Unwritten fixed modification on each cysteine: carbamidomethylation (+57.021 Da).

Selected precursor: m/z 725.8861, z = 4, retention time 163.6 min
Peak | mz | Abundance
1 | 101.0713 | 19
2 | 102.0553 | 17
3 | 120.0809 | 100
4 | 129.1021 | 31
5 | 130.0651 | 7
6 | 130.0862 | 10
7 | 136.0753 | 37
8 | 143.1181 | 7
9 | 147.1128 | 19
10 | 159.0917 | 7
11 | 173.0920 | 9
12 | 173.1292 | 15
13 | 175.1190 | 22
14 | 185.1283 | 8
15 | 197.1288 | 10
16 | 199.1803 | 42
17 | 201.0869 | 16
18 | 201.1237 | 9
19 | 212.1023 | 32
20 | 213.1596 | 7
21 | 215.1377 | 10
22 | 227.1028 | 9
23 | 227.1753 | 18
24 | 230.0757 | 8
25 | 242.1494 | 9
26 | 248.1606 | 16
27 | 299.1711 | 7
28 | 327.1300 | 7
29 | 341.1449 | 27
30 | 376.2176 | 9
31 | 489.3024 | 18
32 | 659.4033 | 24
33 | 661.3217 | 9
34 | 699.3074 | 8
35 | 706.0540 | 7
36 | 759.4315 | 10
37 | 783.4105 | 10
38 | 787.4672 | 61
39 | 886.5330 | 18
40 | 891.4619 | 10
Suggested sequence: LLGFGSALLDNVDPNPENFVGAGIIQTK with an M+1 precursor
Chance of being right: 75%
Other candidates: none close
Observed mass: 2899.515 Da (M+1 peak)
Interpreted peaks:
101.0713  imm. Q
102.0553  imm. E
120.0809  imm. F
129.1021  y1-H2O
130.0862  y1-NH3
147.1128  y1
185.1283  AL internal
199.1803  a2
212.1023  PN internal
227.1028  PE internal
227.1753  b2
230.0757  DN internal
242.1494  IQ internal
248.1606  y2
299.1711  GAGI internal
327.1300  DPN internal
341.1449  NPE internal
376.2176  y3
489.3024  y4
659.4033  y6
699.3074  PNPENF internal
759.4315  b8
787.4672  y8
886.5330  y9
891.4619  y17-NH3 2+

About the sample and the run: Taxonomy: Homo sapiens. Conditions of this sample: strain: primary erythroid progenitor (CFU-E) cells; material: whole cell lysate; clinical group: healthy donor; treatment: unstimulated, growth factor deprived; method: label-free LC-MS/MS, Q Exactive. enzyme=trypsin. The technique used to fragment the peptides was HCD.